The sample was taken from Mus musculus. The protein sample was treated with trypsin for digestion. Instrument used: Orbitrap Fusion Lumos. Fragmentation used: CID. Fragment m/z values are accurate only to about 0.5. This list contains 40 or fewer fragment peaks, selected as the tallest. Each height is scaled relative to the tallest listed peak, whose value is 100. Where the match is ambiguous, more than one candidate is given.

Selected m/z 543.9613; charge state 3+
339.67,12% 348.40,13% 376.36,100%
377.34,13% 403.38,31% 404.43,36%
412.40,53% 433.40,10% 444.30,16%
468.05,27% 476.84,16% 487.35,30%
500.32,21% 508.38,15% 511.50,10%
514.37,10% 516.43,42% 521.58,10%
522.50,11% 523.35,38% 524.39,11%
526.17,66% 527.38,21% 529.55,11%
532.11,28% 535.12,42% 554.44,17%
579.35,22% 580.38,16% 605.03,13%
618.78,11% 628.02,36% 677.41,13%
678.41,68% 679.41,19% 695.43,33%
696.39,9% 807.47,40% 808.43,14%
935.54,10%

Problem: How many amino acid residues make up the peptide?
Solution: A total of 10 residues.

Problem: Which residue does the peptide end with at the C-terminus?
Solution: Lysine (K).

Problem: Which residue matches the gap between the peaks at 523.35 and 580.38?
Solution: Observed difference: 57.03. Matching residue: glycine (G). Residue mass: 57.02.

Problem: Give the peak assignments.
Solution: 376.36 -> y1 +K(tmt), 523.35 -> y2 +F, 580.38 -> y3 +G, 695.43 -> y4 +D, 348.40 -> y4 2+, 412.40 -> y5 2+ +Q, 476.84 -> y6 2+ +E, 508.38 -> b2 +(tmt)-MF, 579.35 -> b3 +A, 678.41 -> b4 +V, 807.47 -> b5 +E, 404.43 -> b5 2+, 935.54 -> b6 +Q, 554.44 -> b8 2+ +DG, 628.02 -> b9 2+ +F, 677.41 -> y4-H2O, 526.17 -> y7 2+ or b7 2+, 377.34 -> y1 isotope, 524.39 -> y2 isotope, 679.41 -> b4 isotope, 696.39 -> y4 isotope, 808.43 -> b5 isotope

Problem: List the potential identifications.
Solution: (tmt)-MFAVEQDGFK(tmt)
Reliability: 99%

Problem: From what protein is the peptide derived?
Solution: Nidogen-1 (Nid1, P10493), residues 495 to 504.